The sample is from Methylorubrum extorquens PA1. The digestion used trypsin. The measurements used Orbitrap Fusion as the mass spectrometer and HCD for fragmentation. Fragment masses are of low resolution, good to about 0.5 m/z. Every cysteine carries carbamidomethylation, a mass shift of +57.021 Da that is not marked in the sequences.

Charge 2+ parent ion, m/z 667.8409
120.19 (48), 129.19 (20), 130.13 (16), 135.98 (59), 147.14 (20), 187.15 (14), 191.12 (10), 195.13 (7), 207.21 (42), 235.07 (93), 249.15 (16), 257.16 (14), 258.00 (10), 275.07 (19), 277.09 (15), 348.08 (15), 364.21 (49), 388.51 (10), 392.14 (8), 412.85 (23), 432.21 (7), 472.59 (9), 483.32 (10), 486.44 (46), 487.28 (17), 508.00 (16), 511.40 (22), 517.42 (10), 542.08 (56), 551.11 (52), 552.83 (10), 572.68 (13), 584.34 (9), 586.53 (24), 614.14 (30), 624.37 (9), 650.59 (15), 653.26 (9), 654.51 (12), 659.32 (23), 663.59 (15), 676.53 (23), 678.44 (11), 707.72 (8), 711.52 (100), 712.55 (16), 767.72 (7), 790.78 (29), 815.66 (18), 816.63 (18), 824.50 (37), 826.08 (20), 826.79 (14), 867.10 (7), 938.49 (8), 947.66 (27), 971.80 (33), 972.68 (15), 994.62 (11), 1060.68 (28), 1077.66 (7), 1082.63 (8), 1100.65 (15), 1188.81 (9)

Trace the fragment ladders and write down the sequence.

Precursor (2+) at m/z 667.8409: neutral mass 1333.667 Da.

In the y series, reading runs from the C-terminus and begins at water plus a proton (19.018):
y1 147.14: +128.12 = K/Q
y2 275.07: +127.93 = K/Q
y3 388.51: +113.44 = L/I
y4 517.42: +128.91 = E
y5 654.51: +137.09 = H
y6 711.52: +57.01 = G
y7 824.50: +112.98 = L/I
y8 971.80: +147.30 = F
y9 1100.65: +128.85 = E
Step from the final y ion to the whole peptide (MH+): 234.02 = a gap, perhaps A + Y, or F + S, or H + P, or M(+15.99) + S

b ladder as read from the N-terminus, with a proton (1.007) as the base:
b2 235.07: +234.06 = a gap, perhaps A + Y, or F + S, or H + P, or M(+15.99) + S
b3 364.21: +129.14 = E
b4 511.40: +147.19 = F
b5 624.37: +112.97 = L/I
b ion 947.66: +323.29 = a gap, perhaps C(+57.02) + Y, or H + W
b ion 1060.68: +113.02 = L/I
b ion 1188.81: +128.13 = K/Q
Difference between MH+ less water and the last b ion: 127.85 = K/Q

The steps fix <gap 234.06>EFLGHEL(K/Q)(K/Q), where a mass stands for residues that they leave open. Mass does not tell L from I, so L stands for either.

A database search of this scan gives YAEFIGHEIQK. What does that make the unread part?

234.06 Da is YA, whose residues add up to 234.100.
Calculated mass 1333.667 Da; observed 1333.667 Da.

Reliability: high, 99%
Peak identities: y6 711.52, b2 235.07, y9-18^2+ 542.08, y9^2+ 551.11, b3 364.21, Imm-F 120.19, y8^2+ 486.44, a2 207.21, y7 824.50, y8 971.80, b9 1060.68, b8 947.66, y7^2+ 412.85, b4 511.40, y1-18 129.19, y1 147.14, y2 275.07, y6 M+1 712.55, y8 M+1 972.68, y9 1100.65, y2-18 257.16, y5 654.51, a4 483.32, y3 388.51, y4 517.42, b5 624.37, b10 1188.81, y9-18 1082.63